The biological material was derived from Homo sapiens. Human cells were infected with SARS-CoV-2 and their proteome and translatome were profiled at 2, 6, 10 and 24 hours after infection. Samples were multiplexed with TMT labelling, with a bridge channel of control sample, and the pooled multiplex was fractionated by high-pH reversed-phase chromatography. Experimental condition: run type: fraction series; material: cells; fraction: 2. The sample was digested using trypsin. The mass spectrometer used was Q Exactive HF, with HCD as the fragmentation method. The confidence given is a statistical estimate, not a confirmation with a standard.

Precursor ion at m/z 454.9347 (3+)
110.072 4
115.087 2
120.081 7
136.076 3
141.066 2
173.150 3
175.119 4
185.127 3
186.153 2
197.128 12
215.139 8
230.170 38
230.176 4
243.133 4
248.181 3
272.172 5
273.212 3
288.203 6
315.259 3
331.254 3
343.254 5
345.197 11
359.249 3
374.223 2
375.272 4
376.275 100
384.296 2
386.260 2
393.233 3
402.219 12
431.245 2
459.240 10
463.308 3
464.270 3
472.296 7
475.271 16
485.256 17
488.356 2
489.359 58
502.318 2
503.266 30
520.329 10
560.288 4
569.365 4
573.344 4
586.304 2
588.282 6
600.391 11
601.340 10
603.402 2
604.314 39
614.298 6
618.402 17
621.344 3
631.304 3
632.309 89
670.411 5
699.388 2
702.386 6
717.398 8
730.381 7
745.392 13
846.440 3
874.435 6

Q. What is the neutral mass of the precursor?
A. A neutral mass of 1361.782 Da follows from (m/z − 1.00728) × 3.

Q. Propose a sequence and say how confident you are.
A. [TMT6plex]-DGTELELK[TMT6plex] [high]

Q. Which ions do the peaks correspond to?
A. y1 = 376.275; y2 = 489.359; y3 = 618.402; b1 = 345.197; b2 = 402.219; b3 = 503.266; b4 = 632.309; b5 = 745.392; b6 = 874.435; y1-NH3 = 359.249; y3-H2O = 600.391; b3-H2O = 485.256; b4-H2O = 614.298; a2 = 374.223; a3 = 475.271; a4 = 604.314; a5 = 717.398; a6 = 846.440; internal EL-CO = 215.139; internal EL = 243.133; tag ion = 230.170